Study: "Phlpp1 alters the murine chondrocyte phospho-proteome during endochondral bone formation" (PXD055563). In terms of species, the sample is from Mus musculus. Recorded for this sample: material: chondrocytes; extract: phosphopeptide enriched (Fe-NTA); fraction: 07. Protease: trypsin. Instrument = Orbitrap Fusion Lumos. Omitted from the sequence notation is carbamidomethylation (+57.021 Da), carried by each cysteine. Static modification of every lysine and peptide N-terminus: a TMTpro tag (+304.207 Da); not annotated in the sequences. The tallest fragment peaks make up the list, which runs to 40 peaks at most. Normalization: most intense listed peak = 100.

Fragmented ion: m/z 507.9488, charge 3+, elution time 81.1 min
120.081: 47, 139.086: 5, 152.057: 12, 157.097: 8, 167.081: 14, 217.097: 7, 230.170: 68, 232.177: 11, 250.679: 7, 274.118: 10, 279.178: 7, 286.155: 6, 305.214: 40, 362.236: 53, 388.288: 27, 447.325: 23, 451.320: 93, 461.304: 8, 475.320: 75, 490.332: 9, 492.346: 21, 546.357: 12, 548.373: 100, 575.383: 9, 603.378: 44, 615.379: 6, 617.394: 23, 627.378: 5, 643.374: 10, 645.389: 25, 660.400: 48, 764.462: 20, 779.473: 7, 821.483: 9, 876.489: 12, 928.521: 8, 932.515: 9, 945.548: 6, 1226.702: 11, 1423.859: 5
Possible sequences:
  GLQGFS(ph)PK	very strong
Monoisotopic mass: 1520.8249 Da
Explained intensity: 66%
Bond coverage: 6 of 7
Species: Mus musculus
Observed mass: 1520.825 Da
Fragment ions: 120.081 Imm-F; 305.214 cleaved tag; 362.236 b1; 447.325 a2; 451.320 y1; 475.320 b2; 548.373 y2; 575.383 a3; 603.378 b3; 617.394 y3-H3PO4; 643.374 b4-NH3; 660.400 b4; 764.462 y4-H3PO4; 821.483 y5-H3PO4; 876.489 b6-H3PO4